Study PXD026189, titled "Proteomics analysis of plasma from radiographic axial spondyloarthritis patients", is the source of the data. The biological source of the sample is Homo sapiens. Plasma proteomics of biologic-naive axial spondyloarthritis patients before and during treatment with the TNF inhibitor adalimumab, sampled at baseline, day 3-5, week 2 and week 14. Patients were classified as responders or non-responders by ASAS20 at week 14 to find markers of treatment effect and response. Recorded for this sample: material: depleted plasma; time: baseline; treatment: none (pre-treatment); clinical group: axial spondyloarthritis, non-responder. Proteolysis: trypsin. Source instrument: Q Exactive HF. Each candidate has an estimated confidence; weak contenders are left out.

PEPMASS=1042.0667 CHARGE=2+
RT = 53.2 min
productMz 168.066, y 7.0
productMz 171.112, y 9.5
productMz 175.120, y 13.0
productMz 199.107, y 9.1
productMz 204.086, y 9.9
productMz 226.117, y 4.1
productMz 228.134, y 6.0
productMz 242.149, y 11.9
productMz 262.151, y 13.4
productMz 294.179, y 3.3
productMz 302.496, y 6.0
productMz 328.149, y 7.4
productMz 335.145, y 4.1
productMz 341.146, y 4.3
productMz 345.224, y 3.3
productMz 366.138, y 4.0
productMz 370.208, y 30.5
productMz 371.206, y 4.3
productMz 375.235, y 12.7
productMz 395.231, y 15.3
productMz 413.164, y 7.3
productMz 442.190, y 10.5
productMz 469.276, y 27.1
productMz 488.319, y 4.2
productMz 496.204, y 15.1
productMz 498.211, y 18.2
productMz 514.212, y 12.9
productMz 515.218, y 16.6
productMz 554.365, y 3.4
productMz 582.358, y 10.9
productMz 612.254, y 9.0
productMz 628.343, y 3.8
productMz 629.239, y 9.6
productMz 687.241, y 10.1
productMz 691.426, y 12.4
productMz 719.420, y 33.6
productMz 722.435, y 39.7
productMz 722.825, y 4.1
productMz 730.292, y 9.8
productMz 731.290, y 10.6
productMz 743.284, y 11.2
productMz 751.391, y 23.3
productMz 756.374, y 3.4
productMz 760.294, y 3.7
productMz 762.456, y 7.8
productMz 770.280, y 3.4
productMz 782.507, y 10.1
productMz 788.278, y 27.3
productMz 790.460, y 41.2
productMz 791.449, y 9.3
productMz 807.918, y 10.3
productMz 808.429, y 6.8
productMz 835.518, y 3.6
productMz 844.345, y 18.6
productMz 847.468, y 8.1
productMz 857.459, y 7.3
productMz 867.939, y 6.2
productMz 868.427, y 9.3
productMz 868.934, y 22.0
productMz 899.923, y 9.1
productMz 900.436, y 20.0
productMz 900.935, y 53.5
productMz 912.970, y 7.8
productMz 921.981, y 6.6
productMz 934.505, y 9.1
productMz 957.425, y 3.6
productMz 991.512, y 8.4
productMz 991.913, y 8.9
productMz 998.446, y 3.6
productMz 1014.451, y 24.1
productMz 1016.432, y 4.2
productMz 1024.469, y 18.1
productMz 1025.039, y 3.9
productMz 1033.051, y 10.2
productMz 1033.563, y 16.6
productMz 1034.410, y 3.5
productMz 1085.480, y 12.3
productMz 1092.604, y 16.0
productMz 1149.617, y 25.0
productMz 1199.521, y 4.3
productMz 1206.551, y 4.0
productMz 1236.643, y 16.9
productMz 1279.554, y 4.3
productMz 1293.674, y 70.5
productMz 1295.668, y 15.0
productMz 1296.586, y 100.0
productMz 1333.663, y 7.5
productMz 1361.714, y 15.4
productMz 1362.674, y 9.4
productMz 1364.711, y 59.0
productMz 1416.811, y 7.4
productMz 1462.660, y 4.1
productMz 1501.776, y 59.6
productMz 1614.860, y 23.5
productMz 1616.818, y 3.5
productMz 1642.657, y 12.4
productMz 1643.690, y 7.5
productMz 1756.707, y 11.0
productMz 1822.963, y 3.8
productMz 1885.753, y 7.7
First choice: LQQVLHAGSGPC(+57.02)LPHLLSR (very strong)
Chemical formula: C91H151N29O25S
Error: +1.5 ppm
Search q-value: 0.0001
Species: Homo sapiens
Interpreted peaks: 175.12 is y1, 262.15 is y2, 375.24 is y3, 488.32 is y4, 722.44 is y6, 835.52 is y7, 1092.60 is y9, 1149.62 is y10, 1236.64 is y11, 1293.67 is y12, 1364.71 is y13, 1501.78 is y14, 751.39 is y14²⁺, 1614.86 is y15, 807.92 is y15²⁺, 857.46 is y16²⁺, 242.15 is b2, 370.21 is b3, 469.28 is b4, 582.36 is b5, 719.42 is b6, 790.46 is b7, 847.47 is b8, 934.51 is b9, 991.51 is b10, 1361.71 is b13, 912.97 is y17-NH3²⁺, 554.37 is a5, 691.43 is a6, 1033.05 is prec-H2O²⁺, 1033.56 is prec-NH3²⁺, 228.13 is int(QV)